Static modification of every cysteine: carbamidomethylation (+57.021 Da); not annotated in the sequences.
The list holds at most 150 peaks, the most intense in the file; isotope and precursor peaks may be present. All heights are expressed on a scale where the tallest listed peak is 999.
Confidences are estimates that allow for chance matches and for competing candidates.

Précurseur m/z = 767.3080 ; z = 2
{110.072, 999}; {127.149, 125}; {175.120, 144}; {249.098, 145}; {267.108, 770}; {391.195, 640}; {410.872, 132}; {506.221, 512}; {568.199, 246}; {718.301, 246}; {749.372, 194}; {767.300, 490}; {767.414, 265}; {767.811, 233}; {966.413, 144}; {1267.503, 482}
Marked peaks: [(175.120, "y1"), (391.195, "y3"), (506.221, "y4"), (718.301, "y6"), (966.413, "y8"), (1267.503, "y11"), (267.108, "b2"), (568.199, "b5"), (249.098, "b2-H2O"), (110.072, "imm H")]
Proposed sequence: HEDADFTPDDSER (prob. 0.99)
Precursor error: -0.1 ppm; Protein's organism: Paracoccus denitrificans; Precursor neutral mass: 1532.601 Da; Residues whose order the peaks leave open: H1-E2, D3-D5, F6-T7, P8-D9, S11-E12

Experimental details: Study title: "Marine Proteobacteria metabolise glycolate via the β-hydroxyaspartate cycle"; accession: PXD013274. Sample: Paracoccus denitrificans PD1222. Sample details: strain: PD1222; material: cells; time: mid-exponential phase; extract: SDS lysate, tryptic peptides (SP3). The proteins underwent trypsin digestion. MS used: Q Exactive.